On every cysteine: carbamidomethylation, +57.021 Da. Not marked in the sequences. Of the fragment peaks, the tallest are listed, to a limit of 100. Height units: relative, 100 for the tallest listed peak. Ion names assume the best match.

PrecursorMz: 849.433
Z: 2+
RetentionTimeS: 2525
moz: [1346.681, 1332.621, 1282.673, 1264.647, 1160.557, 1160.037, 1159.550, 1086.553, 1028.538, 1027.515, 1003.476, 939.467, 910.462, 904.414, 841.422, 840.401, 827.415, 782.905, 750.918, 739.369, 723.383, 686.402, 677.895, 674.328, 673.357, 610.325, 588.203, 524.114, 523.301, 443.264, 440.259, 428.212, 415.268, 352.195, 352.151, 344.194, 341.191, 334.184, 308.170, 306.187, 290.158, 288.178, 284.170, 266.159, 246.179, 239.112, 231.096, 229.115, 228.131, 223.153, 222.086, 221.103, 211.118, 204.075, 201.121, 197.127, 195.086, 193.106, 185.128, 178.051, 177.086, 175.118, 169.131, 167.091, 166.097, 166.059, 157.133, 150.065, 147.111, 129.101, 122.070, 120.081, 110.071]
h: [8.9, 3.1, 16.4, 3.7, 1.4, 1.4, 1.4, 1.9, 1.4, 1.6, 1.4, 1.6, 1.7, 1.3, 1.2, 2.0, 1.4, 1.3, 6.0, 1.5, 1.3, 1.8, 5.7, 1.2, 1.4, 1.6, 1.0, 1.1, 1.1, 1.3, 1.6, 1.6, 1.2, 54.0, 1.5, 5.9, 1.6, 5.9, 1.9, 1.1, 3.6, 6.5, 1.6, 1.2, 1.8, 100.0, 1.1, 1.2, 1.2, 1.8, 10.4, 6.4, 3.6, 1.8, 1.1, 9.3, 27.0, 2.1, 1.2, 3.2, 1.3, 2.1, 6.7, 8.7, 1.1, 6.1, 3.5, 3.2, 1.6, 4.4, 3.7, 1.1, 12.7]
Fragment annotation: y1+ (147.11) | y2+ (284.17) | y3+ (341.19) | y4+ (440.26) | y6+ (674.33) | y8+ (904.41) | y9+ (1003.48) | y12+ (1346.68) | b2+ (239.11) | b3+ (352.20) | y1-H2O+ (129.10) | y2-H2O+ (266.16) | y6-CH4SO+ (610.33) | y7-CH4SO+ (739.37) | y10-CH4SO+ (1086.55) | y12-CH4SO+ (1282.67) | b2-H2O+ (221.10) | b3-H2O+ (334.18) | a2+ (211.12) | int. GH-CO (167.09) | int. PV-CO (169.13) | int. GH (195.09) | int. PV (197.13) | int. VT (201.12) | int. TE (231.10) | int. PVF (344.19) | int. PVFV (443.26) | H immonium (110.07) | F immonium (120.08)
Call: THIPVFVTESM[Oxidation]VGHK, almost certain
PTMs: oxidation on M11
Bonds covered: 9 of 14
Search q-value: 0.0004
Neutral mass: 1696.851 Da
Residues whose order the peaks leave open: T1-H2, P4-F6, T8-E9, S10-M11

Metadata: The sample material stems from Streptomyces coelicolor A3(2). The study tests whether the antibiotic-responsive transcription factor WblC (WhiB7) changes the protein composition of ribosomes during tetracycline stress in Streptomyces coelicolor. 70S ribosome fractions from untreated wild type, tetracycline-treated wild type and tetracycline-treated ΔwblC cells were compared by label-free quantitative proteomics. Sample conditions: strain: A3(2); material: 70S ribosome fraction; genotype: wblC deletion mutant; treatment: tetracycline; dose: 0.25 µg/ml; time: 2 h. The peptides come from proteins digested with trypsin. The mass spectrometer used was Q Exactive, with HCD as the fragmentation method.